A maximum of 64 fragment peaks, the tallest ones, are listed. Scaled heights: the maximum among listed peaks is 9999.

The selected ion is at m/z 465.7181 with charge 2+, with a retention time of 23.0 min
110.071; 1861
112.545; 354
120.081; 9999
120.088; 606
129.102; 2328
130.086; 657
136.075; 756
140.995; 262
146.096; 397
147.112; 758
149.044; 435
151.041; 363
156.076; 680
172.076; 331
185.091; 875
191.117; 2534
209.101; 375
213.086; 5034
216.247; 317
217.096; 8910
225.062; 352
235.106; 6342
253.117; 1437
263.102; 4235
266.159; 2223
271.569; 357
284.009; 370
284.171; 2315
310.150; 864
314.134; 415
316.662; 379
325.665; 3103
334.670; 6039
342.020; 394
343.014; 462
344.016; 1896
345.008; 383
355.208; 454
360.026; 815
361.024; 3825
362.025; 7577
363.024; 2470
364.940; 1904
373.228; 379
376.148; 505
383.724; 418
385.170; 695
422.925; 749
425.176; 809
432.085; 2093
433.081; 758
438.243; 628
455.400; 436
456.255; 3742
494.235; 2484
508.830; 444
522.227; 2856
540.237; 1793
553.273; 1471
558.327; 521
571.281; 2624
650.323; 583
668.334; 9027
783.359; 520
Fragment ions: 147.112: y1; 284.171: y2; 355.208: y3; 456.255: y4; 571.281: y5; 668.334: y6; 334.670: y6^2; 783.359: y7; 263.102: b2; 129.102: y1-18; 130.086: y1-17; 266.159: y2-18; 438.243: y4-18; 553.273: y5-18; 650.323: y6-18; 325.665: y6-18^2; 235.106: a2; 185.091: int(DP-28); 209.101: int(AH); 213.086: int(DP); 310.150: int(TAH); 314.134: int(PDT); 385.170: int(PDTA); 425.176: int(DTAH); 522.227: int(PDTAH); 110.071: imm H; 120.081: imm F
Suggested sequence: FDPDTAHK
Match confidence: 99%
Lower-ranked matches: none close
Theoretical neutral mass: 929.4243 Da
Backbone bonds with an ion: 7 of 7
Neutral mass: 929.422 Da

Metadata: Species of origin: Homo sapiens. The experiment used HCD for fragmentation.